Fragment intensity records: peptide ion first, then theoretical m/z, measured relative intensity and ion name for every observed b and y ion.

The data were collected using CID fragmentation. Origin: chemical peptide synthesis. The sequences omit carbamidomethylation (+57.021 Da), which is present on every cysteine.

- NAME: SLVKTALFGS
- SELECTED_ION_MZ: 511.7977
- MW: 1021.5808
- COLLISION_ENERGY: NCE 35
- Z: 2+
163.071 | 8 y2
201.123 | 27 b2
300.192 | 14 b3
310.140 | 20 y3
357.231 | 4 b7^2+
411.740 | 8 y8^2+
423.224 | 22 y4
428.287 | 10 b4
430.766 | 27 b8^2+
459.276 | 45 b9^2+
468.282 | 27 y9^2+
494.261 | 100 y5
529.334 | 10 b5
595.309 | 12 y6
600.372 | 16 b6
713.456 | 49 b7
723.404 | 29 y7
822.472 | 84 y8
860.524 | 67 b8
917.545 | 12 b9

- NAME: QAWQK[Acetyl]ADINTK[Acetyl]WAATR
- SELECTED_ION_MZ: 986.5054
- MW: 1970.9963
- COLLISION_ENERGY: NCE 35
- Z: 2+
276.167 | 2 y2
347.204 | 25 y3
386.182 | 13 b3
418.241 | 42 y4
495.262 | 2 y8^2+
514.241 | 9 b4
549.272 | 1 b9^2+
551.804 | 5 y9^2+
604.320 | 88 y5
644.836 | 2 y11^2+
684.346 | 61 b5
684.849 | 71 b11^2+
729.889 | 2 y12^2+
755.383 | 21 b6
774.426 | 30 y6
793.918 | 15 y13^2+
813.407 | 2 b13^2+
848.926 | 1 b14^2+
870.410 | 24 b7
875.473 | 33 y7
886.958 | 35 y14^2+
899.450 | 6 b15^2+
922.476 | 8 y15^2+
1097.537 | 10 b9
1102.600 | 51 y9
1198.585 | 6 b10
1217.627 | 93 y10
1288.664 | 100 y11
1368.691 | 20 b11
1458.770 | 35 y12
1554.770 | 17 b12
1586.828 | 10 y13
1625.807 | 12 b13
1696.844 | 8 b14
1772.908 | 2 y14
1797.892 | 7 b15

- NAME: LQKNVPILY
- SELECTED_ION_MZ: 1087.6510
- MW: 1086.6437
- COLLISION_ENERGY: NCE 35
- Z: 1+
408.249 | 1 y3
484.288 | 5 b4
505.302 | 20 y4
583.356 | 90 b5
604.370 | 7 y5
680.409 | 2 b6
718.413 | 3 y6
793.493 | 26 b7
846.508 | 25 y7
906.577 | 100 b8
974.567 | 2 y8

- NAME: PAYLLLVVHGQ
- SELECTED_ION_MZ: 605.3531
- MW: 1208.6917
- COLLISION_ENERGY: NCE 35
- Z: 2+
204.098 | 3 y2
332.160 | 33 b3
341.157 | 34 y3
439.777 | 2 y8^2+
440.225 | 55 y4
445.245 | 45 b4
503.808 | 14 b9^2+
521.308 | 5 y9^2+
532.319 | 34 b10^2+
539.294 | 89 y5
556.827 | 17 y10^2+
558.329 | 77 b5
652.378 | 100 y6
671.413 | 71 b6
765.462 | 82 y7
770.481 | 50 b7
869.549 | 27 b8
878.546 | 35 y8
1006.608 | 14 b9
1041.609 | 41 y9
1063.630 | 7 b10
1112.646 | 5 y10

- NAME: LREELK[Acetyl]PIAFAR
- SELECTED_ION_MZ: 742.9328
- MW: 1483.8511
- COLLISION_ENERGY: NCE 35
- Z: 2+
246.156 | 3 y2
270.192 | 13 b2
337.703 | 1 y6^2+
393.224 | 6 y3
399.235 | 9 b3
406.237 | 3 b6^2+
422.756 | 3 y7^2+
454.764 | 7 b7^2+
464.262 | 10 y4
479.298 | 3 y8^2+
511.306 | 14 b8^2+
528.278 | 32 b4
543.819 | 2 y9^2+
546.824 | 8 b9^2+
577.346 | 6 y5
608.340 | 8 y10^2+
620.358 | 12 b10^2+
641.362 | 17 b5
655.877 | 6 b11^2+
674.398 | 100 y6
686.391 | 20 y11^2+
811.467 | 69 b6
844.504 | 36 y7
908.520 | 9 b7
957.588 | 56 y8
1021.604 | 16 b8
1086.631 | 22 y9
1092.641 | 32 b9
1215.673 | 52 y10
1239.710 | 17 b10
1310.747 | 43 b11

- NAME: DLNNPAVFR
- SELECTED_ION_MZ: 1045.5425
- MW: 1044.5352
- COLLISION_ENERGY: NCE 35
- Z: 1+
589.346 | 8 y5
625.294 | 2 b6
703.389 | 3 y6
724.362 | 4 b7
817.432 | 3 y7
871.431 | 2 b8
930.516 | 100 y8

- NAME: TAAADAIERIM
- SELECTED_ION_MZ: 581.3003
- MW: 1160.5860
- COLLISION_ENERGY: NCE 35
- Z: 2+
173.092 | 3 b2
244.129 | 8 b3
263.142 | 12 y2
315.166 | 6 b4
366.707 | 5 y6^2+
419.243 | 15 y3
424.221 | 1 y7^2+
430.193 | 6 b5
450.233 | 100 b9^2+
459.739 | 3 y8^2+
495.258 | 5 y9^2+
501.230 | 10 b6
506.775 | 41 b10^2+
530.776 | 3 y10^2+
548.286 | 53 y4
614.314 | 10 b7
661.370 | 18 y5
732.407 | 12 y6
743.357 | 8 b8
847.434 | 17 y7
899.458 | 44 b9
918.471 | 10 y8
989.508 | 10 y9
1012.542 | 27 b10

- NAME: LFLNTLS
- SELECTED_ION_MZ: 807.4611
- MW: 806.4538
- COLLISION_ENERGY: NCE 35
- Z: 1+
261.160 | 2 b2
374.244 | 3 b3
434.225 | 4 y4
488.287 | 8 b4
547.309 | 7 y5
589.334 | 32 b5
702.419 | 100 b6

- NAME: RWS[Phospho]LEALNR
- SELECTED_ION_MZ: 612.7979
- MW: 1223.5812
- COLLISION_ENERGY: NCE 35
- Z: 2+
175.119 | 3 y1
289.162 | 9 y2
301.666 | 2 y5^2+
312.139 | 1 b4^2+
343.188 | 42 b2
358.208 | 3 y6^2+
402.246 | 24 y3
412.179 | 58 b6^2+
441.708 | 5 y7^2+
468.721 | 3 b7^2+
473.283 | 100 y4
510.186 | 10 b3
525.742 | 38 b8^2+
534.747 | 7 y8^2+
602.326 | 25 y5
623.270 | 4 b4
715.410 | 65 y6
752.313 | 26 b5
823.350 | 11 b6
882.408 | 27 y7
936.434 | 14 b7
1050.477 | 10 b8
1068.487 | 5 y8

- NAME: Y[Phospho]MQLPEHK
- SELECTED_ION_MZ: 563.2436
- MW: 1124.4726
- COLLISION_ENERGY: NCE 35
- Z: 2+
284.172 | 8 y2
375.077 | 31 b2
376.208 | 4 y6^2+
413.214 | 2 y3
441.729 | 6 y7^2+
503.136 | 27 b3
510.267 | 100 y4
616.220 | 35 b4
623.351 | 39 y5
713.273 | 1 b5
751.410 | 19 y6
842.315 | 2 b6
979.374 | 11 b7

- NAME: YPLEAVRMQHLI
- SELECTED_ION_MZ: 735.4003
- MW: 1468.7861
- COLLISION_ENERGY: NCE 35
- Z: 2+
261.123 | 1 b2
374.207 | 2 b3
382.245 | 7 y3
399.226 | 2 y6^2+
503.250 | 4 b4
510.303 | 3 y4
544.781 | 3 b9^2+
548.800 | 2 y9^2+
574.287 | 2 b5
605.342 | 7 y10^2+
613.311 | 67 b10^2+
641.344 | 3 y5
653.869 | 11 y11^2+
669.853 | 100 b11^2+
673.356 | 3 b6
797.445 | 7 y6
829.457 | 3 b7
896.513 | 4 y7
960.497 | 4 b8
967.551 | 9 y8
1088.556 | 16 b9
1096.593 | 5 y9
1209.677 | 5 y10
1225.615 | 4 b10